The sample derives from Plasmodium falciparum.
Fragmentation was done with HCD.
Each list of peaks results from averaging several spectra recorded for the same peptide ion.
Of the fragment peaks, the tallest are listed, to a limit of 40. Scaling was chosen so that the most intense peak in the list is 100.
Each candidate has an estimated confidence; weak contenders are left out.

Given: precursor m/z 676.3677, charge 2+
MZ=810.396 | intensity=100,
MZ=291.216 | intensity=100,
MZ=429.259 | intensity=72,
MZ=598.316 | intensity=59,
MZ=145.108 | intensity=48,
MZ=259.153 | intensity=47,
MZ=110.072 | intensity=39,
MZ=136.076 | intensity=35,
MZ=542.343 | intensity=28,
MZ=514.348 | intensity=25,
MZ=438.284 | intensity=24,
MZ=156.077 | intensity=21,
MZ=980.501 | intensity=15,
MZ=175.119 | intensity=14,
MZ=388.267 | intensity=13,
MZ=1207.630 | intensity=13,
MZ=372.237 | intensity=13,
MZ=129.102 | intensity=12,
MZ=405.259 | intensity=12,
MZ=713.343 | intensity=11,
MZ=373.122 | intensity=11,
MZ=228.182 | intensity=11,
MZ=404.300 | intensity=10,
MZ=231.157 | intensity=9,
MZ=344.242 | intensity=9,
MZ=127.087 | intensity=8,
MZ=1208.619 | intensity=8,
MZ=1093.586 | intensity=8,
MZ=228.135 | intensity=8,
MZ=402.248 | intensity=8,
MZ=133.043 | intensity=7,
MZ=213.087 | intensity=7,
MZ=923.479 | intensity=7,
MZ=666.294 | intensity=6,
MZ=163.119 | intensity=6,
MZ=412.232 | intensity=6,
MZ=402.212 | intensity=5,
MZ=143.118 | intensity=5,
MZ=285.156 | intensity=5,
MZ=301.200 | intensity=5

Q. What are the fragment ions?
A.
  133.043 immonium C(cam)
  145.108 tag ion
  213.087 int(PD)
  231.157 a1
  259.153 b1
  291.216 y1
  344.242 a2
  372.237 b2
  373.122 int(PDC[Carbamidomethyl])
  412.232 b3-NH3
  429.259 b3
  438.284 y2
  514.348 a4
  542.343 b4
  598.316 y3
  713.343 y4
  810.396 y5
  923.479 y6
  980.501 y7
  1093.586 y8

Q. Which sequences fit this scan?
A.
1. [iTRAQ4plex]-NLGLPDC[Carbamidomethyl]FK[iTRAQ4plex] [99%]

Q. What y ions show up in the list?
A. y1, y2, y3, y4, y5, y6, y7 and y8.